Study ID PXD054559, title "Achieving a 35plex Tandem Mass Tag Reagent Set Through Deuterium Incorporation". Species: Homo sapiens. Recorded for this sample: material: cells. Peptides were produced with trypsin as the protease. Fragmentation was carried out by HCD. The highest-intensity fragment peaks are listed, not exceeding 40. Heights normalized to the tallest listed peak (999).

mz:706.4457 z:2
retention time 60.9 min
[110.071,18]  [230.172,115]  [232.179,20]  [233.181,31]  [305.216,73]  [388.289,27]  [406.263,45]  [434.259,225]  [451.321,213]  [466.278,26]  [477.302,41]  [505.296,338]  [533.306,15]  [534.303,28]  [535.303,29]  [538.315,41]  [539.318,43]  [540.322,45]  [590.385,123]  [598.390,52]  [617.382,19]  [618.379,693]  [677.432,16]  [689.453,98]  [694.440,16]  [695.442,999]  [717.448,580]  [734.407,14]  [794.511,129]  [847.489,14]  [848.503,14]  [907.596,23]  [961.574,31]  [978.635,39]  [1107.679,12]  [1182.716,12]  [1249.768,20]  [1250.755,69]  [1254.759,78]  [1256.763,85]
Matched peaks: 305.216 tag ion | 406.263 a1 | 434.259 b1 | 451.321 y1 | 477.302 a2 | 505.296 b2 | 590.385 a3 | 598.390 y2 | 618.379 b3 | 677.432 y3-H2O | 689.453 a4 | 695.442 y3 | 717.448 b4 | 794.511 y4 | 907.596 y5 | 961.574 b6 | 978.635 y6
Peptide call: (+304.21)-EALVPFK(+304.21)
Confidence in the match: very high
Lower-ranked matches: nothing close
Mods: a TMTpro tag on the N-terminus and a TMTpro tag on K7 | Chemical formula: C55[13C]14H112N10[15N]4O16 | Calculated monoisotopic mass: 1410.8732 Da | Precursor error: +2.6 ppm | Bonds covered: 6 of 6 | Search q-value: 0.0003 | Protein: Protein MON2 homolog (MON2, Q7Z3U7) | Location: 1696-1702 | Neutral mass: 1410.877 Da | Order taken from the database: none